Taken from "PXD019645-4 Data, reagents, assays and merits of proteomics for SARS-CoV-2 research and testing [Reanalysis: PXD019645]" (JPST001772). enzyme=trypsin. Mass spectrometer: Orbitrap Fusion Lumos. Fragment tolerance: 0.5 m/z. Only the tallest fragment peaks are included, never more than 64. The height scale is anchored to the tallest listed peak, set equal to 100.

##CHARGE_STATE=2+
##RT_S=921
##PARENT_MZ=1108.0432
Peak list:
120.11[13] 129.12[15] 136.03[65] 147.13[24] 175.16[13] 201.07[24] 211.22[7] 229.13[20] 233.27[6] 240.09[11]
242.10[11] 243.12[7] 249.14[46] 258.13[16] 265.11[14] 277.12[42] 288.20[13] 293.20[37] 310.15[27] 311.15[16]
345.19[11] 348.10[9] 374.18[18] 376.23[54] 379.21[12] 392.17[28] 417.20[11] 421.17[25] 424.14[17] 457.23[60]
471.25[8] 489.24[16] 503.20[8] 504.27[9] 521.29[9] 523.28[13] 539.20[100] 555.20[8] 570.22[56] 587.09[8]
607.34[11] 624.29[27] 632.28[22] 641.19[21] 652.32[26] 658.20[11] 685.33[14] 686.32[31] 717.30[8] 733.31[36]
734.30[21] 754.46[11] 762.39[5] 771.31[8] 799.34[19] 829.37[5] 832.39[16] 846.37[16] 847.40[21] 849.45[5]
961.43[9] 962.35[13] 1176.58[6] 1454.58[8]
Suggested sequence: EVYEQLYDTLDITGSAEIR - firm
Precursor neutral mass: 2214.072 Da
Fragment matches: immonium Y (136.03), y1 (175.16), a2 (201.07), b2-H2O (211.22), b2 (229.13), y2 (288.20), b3-H2O (374.18), b3 (392.17), y3 (417.20), y4-NH3 (471.25), b4-H2O (503.20), b4 (521.29), y6 or b5-NH3 (632.28), y7 (733.31), b6 (762.39), y8-NH3 (829.37), y8 (846.37), y9 (961.43), a12 (1454.58)